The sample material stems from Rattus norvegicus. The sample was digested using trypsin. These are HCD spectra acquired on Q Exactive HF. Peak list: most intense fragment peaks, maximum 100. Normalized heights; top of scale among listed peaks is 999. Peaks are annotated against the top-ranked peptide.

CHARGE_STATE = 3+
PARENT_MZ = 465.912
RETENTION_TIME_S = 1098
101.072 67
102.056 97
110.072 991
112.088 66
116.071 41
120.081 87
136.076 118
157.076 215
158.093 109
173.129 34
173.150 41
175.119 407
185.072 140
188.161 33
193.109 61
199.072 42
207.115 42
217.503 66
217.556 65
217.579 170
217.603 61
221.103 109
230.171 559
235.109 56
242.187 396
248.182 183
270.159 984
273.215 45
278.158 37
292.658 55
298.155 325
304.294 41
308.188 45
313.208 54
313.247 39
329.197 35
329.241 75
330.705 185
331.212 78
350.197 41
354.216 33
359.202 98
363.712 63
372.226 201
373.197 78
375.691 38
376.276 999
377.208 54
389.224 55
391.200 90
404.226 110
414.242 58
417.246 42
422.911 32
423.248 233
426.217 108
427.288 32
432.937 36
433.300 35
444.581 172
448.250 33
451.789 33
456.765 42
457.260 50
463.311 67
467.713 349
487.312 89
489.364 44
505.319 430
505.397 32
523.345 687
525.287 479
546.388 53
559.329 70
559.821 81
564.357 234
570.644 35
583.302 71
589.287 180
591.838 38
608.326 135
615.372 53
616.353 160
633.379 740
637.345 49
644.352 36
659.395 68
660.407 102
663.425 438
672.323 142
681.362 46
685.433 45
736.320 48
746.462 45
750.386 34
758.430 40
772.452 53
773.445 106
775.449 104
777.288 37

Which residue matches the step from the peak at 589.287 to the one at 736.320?
It works out to 147.033, which fits methionine (M) with oxidation (residue mass 147.035).

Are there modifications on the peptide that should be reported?
Yes; a TMT 6/10/11-plex tag on the N-terminus, oxidation on M1, oxidation on M4 and a TMT 6/10/11-plex tag on K7.

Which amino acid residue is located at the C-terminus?
Lysine (K).

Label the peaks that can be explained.
y1+ = 376.276; y2+ = 523.345; y3+ = 660.407; y3++ = 330.705; y4++ = 404.226; b1+ = 377.208; b3+ = 589.287; b4+ = 736.320; y4-CH4SO++ = 372.226; b3-CH4SO+ = 525.287; b4-CH4SO+ = 672.323; precursor-CH4SO+++ = 444.581; Imm-H = 110.072; Imm-F = 120.081; tag ion = 230.171

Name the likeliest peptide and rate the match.
[+229.1629]-M[+15.9949]PDM[+15.9949]HFK[+229.1629] (98%)